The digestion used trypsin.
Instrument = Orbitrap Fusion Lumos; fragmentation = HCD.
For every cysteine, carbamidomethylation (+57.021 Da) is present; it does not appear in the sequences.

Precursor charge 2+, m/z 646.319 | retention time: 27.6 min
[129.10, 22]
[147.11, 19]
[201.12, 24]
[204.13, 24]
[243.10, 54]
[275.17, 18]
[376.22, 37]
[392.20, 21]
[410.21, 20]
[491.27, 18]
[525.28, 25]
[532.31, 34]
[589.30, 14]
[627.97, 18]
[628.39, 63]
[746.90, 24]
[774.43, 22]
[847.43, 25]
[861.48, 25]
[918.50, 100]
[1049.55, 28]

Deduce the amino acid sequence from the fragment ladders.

Converting the precursor at m/z 646.319 (2+) to neutral mass gives 1290.623 Da.

y series from the C-terminal end, starting value H2O + H+ (19.018):
y1 147.11: +128.09 = K
y2 204.13: +57.02 = G
y3 275.17: +71.04 = A
y4 376.22: +101.05 = T
y? 532.31: +156.09 = perhaps R, or G + V (order unknown)
y? 774.43: +242.12 = perhaps E + L/I, or K + N, or N + Q (order unknown)
y? 861.48: +87.05 = S
y? 918.50: +57.02 = G
y? 1049.55: +131.05 = M
Mass difference, last y ion to MH+: 242.08 = a stretch that the mass alone does not identify

Result: (242.08 Da)MGS(242.12 Da)(156.09 Da)TAGK, incomplete where a mass is shown.

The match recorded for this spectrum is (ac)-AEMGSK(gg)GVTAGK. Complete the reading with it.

- (ac)-AE: calculated 242.090, observed 242.08
- K(gg): calculated 242.138, observed 242.12
- GV: calculated 156.090, observed 156.09
Calculated mass 1290.624 Da; observed 1290.623 Da.

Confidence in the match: 99%
Annotation: 129.10 -> y1-H2O, 147.11 -> y1, 201.12 -> internal VT, 204.13 -> y2, 243.10 -> b2, 275.17 -> y3, 376.22 -> y4, 525.28 -> y10++, 532.31 -> y6, 774.43 -> y7, 861.48 -> y8, 918.50 -> y9, 1049.55 -> y10